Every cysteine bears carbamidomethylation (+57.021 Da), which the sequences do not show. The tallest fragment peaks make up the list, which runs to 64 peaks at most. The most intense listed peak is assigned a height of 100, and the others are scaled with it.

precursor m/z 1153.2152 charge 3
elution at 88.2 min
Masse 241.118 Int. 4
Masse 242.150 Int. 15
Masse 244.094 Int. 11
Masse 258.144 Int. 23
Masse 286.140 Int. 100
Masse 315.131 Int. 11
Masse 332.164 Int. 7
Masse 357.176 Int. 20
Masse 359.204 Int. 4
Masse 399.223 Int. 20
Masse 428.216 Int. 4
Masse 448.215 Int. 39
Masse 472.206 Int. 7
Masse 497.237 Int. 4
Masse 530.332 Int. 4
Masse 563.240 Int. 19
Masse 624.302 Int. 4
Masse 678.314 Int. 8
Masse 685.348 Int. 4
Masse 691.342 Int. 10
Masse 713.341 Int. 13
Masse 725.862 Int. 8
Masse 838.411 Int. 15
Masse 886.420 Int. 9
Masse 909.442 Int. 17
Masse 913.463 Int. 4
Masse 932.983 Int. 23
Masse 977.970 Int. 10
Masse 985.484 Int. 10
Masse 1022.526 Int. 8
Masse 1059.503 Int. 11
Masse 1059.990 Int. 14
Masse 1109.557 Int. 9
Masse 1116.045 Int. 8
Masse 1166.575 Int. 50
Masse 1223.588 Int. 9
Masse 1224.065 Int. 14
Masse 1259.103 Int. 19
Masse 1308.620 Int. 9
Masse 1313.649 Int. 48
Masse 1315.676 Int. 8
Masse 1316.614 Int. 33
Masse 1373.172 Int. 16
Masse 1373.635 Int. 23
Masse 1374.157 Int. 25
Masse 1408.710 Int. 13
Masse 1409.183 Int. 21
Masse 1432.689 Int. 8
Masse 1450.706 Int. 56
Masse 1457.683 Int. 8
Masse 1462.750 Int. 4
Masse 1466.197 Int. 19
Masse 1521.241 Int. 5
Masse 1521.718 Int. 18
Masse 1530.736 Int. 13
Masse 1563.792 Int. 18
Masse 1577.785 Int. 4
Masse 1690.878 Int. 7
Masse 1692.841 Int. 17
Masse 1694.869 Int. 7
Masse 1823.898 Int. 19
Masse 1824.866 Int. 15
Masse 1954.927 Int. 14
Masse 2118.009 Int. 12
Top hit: DGLLQDAIDANTLYMMEIHFGSLAFKDSEGR (confident)
Formula: C151H233N39O50S2 | Precursor mass error: -2.7 ppm | Matched intensity: 73% | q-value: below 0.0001 | Organism: Dreissena polymorpha | Measured neutral mass: 3456.624 Da
Interpreted peaks:
- 242.150: internal LQ
- 244.094: internal QD
- 258.144: a3
- 286.140: b3
- 315.131: internal QDA
- 357.176: internal LQD
- 399.223: b4
- 428.216: internal LQDA
- 448.215: y4
- 563.240: y5
- 624.302: b6-H2O
- 691.342: y6
- 713.341: b7
- 725.862: y13 2+
- 838.411: y7
- 909.442: y8
- 977.970: y17 2+
- 1022.526: y9
- 1059.503: y18 2+
- 1109.557: y10
- 1116.045: y19 2+
- 1166.575: y11
- 1223.588: y21 2+
- 1259.103: y22 2+
- 1313.649: y12
- 1316.614: y23 2+
- 1373.172: y24 2+
- 1432.689: y13-H2O
- 1450.706: y13
- 1457.683: y26-NH3 2+
- 1466.197: y26 2+
- 1521.718: y27-NH3 2+
- 1563.792: y14
- 1692.841: y15
- 1823.898: y16
- 1954.927: y17
- 2118.009: y18

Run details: Species: Dreissena polymorpha. Protease for the digest: trypsin. Measurements were performed with Q Exactive as the instrument.